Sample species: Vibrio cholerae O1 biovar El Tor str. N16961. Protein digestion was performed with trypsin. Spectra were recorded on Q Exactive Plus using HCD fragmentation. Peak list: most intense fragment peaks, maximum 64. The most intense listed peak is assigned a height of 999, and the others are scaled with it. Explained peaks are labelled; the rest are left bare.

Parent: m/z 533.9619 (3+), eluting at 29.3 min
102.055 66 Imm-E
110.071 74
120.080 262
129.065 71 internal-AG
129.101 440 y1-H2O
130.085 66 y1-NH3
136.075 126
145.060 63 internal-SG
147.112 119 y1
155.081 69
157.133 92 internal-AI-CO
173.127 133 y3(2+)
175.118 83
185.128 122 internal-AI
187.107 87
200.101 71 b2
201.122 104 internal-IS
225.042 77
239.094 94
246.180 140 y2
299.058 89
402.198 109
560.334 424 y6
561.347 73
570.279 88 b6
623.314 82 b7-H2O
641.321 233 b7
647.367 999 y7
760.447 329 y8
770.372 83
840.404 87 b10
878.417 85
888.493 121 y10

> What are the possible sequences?
QAIEAGAAGAISGSAVVK
ID confidence: very strong, 99%
Runners-up: none

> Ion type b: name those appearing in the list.
b2, b6, b7 and b10.

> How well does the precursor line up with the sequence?
Error in ppm: +0.7 (calculated m/z 533.9615).

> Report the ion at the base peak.
m/z 647.367, ion y7, the last 7 residues (SGSAVVK), charge 1+.